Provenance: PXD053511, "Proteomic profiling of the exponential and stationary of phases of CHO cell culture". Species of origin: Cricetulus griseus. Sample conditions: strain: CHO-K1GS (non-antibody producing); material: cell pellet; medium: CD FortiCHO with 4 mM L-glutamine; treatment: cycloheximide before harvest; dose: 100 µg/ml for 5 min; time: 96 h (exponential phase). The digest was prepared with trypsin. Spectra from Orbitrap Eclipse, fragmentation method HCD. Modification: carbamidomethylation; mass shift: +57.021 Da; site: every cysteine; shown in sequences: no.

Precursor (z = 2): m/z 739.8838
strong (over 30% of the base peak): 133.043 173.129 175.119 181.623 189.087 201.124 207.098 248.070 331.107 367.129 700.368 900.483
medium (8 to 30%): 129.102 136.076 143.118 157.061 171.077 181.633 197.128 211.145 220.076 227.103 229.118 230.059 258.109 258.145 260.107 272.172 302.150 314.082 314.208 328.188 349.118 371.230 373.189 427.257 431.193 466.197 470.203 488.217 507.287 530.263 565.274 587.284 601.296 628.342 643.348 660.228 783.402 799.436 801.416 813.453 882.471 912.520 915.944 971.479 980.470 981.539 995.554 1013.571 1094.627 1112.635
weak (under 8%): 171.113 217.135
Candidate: SLLGPFADVLVCST
Estimated probability: 99%
PTMs: only the fixed ones
Chemical formula: C66H107N15O21S
Monoisotopic mass: 1477.7487 Da
Error: +3.0 ppm
Share of listed intensity explained: 47%
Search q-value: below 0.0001
Protein: Protein O-linked-mannose beta-1,4-N-acetylglucosaminyltransferase 2 (Pomgnt2, G3H976)
Location: 567-580
Precursor neutral mass: 1477.753 Da
Stretches of unproven order: S1-L2, P5-D8, S13-T14
Peak assignments: 367.129 -> y3+, 201.124 -> b2+, 207.098 -> y2+, 189.087 -> y2-H2O+, 173.129 -> a2+, 133.043 -> imm(C(cam)), 900.483 -> b9+, 1013.571 -> b10+, 431.193 -> int PFAD, 349.118 -> y3-H2O+, 995.554 -> b10-H2O+, 882.471 -> b9-H2O+, 314.208 -> b3+, 1112.635 -> b11+, 373.189 -> int LVC, 643.348 -> int PFADVL, 1094.627 -> b11-H2O+, 801.416 -> b8+, 530.263 -> int PFADV, 302.150 -> int GPF, 466.197 -> y4+, 371.230 -> b4+, 783.402 -> b8-H2O+, 427.257 -> int DVLV, 328.188 -> int DVL